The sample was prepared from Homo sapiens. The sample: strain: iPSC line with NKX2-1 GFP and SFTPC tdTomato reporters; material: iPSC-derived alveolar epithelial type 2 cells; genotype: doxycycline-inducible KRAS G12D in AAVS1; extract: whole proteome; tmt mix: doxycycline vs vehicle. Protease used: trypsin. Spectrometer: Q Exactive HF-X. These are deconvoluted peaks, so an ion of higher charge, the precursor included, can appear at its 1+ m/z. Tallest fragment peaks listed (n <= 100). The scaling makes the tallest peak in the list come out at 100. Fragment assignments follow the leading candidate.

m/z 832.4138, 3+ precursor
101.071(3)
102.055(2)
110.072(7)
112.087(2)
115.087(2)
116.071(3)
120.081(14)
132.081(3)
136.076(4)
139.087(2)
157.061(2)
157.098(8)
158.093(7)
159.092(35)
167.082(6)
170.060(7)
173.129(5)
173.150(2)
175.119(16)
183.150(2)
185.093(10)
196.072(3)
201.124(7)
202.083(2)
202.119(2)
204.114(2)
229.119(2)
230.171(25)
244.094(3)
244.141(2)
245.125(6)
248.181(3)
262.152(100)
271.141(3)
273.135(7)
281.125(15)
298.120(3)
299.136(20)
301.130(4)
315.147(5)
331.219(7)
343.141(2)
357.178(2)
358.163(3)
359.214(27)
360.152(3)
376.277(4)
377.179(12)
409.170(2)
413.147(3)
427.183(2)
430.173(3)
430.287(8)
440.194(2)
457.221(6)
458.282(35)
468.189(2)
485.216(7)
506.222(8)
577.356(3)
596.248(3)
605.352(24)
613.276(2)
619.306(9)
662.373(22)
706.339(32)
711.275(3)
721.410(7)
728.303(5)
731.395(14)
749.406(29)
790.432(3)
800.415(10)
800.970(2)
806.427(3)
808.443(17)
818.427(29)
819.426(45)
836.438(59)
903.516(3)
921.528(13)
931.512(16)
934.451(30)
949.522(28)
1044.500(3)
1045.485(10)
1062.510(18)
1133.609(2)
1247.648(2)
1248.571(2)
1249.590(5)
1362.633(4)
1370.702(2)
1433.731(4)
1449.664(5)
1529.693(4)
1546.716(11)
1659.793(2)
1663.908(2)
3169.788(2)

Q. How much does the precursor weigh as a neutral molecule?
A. From (m/z − 1.00728) × 3 we get 2494.220 Da.

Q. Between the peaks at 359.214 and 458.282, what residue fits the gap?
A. For a gap of 99.068, the match is valine (V), with residue mass 99.068.

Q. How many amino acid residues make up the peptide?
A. A total of 20 residues.

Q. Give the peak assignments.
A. y1 +R (175.119); y2 +S (262.152); y3 +D (377.179); y4 +E (506.222); y5 +L (619.306); y6 +S (706.339); y7 +I (819.426); y8 +D (934.451); y9 +Q (1062.510); y11 +NW (1362.633); y12 +S (1449.664); y13 +P (1546.716); y14 +L (1659.793); b1 +(tmt)-E (359.214); b2 +V (458.282); b3 +F (605.352); b4 +G (662.373); b5 +S (749.406); b6 +S (836.438); b7 +L (949.522); b9 +PS (1133.609); b10 +N (1247.648); b11 +W (1433.731); y1-NH3 (158.093); y2-H2O (244.141); y2-NH3 (245.125); y3-NH3 (360.152); y9-H2O (1044.500); y9-NH3 (1045.485); y13-NH3 (1529.693); b5-H2O (731.395); b6-H2O (818.427); b7-H2O (931.512); a1 (331.219); a2 (430.287); a3 (577.356); a5 (721.410); a6 (808.443); a7 (921.528); int(PS-CO) (157.098); int(PS-H2O) (167.082); int(SL-CO) (173.129); int(PS) (185.093); int(SL) (201.124); int(SN) (202.083); int(DI) (229.119); int(QD) (244.094); int(NW-CO) (273.135); int(PSN-H2O) (281.125); int(PSN) (299.136); int(NW) (301.130); int(WQ) (315.147); int(QDI) (357.178); int(LED) (358.163); int(WQD) (430.173); int(PSNW) (485.216); int(PSNWQ) (613.276); int(PSNWQD) (728.303); imm Q (101.071); imm E (102.055); imm R-NH3 (112.087); imm F (120.081); imm W (159.092); intact tag (230.171)

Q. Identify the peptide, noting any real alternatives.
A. (tmt)-EVFGSSLPSNWQDISLEDSR - confident

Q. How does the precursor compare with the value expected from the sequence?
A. Calculation gives m/z 832.4132, hence an error of +0.7 ppm.

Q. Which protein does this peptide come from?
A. Large ribosomal subunit protein mL50 (MRPL50, Q8N5N7), residues 76 to 95.

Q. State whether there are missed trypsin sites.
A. No missed cleavages.

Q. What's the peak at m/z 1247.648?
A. The peak at m/z 1247.648 is b10: the first 10 residues (EVFGSSLPSN), charge 1+.